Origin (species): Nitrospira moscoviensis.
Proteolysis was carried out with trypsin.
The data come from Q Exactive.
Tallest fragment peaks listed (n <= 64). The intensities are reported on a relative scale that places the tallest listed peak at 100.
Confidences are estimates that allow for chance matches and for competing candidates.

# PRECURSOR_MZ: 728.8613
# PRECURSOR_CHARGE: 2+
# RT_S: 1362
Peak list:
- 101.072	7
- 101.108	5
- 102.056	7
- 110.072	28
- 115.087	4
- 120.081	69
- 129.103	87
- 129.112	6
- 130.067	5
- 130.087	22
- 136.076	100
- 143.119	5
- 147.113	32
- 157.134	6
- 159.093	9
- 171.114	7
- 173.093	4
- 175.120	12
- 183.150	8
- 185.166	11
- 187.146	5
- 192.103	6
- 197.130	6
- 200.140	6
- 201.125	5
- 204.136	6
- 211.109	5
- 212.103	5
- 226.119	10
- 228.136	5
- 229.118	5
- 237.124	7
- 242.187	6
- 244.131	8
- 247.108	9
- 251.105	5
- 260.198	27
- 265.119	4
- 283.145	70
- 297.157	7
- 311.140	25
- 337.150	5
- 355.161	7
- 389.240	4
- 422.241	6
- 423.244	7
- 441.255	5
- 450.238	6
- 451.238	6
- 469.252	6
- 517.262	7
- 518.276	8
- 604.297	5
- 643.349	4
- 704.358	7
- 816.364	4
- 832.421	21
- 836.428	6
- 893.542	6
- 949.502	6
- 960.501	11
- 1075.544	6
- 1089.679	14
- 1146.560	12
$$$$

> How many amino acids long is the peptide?
12 residues in total.

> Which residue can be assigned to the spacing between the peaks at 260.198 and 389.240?
The distance between the peaks is 129.042, which fits the residue mass of glutamate (E), 129.043.

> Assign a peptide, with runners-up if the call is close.
FYADKGAWEELK
Match confidence: 0.99

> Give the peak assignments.
* 101.11 = Imm-K
* 102.06 = Imm-E
* 120.08 = Imm-F
* 129.10 = y(1)-H2O
* 130.09 = y(1)-NH3
* 136.08 = Imm-Y
* 147.11 = y(1)
* 159.09 = Imm-W
* 242.19 = y(2)-H2O
* 244.13 = int DK
* 260.20 = y(2)
* 283.15 = a(2)
* 311.14 = b(2)
* 389.24 = y(3)
* 518.28 = y(4)
* 704.36 = y(5)
* 832.42 = y(7)
* 960.50 = y(8)
* 1075.54 = y(9)

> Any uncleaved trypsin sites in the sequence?
1 left uncut: after K5.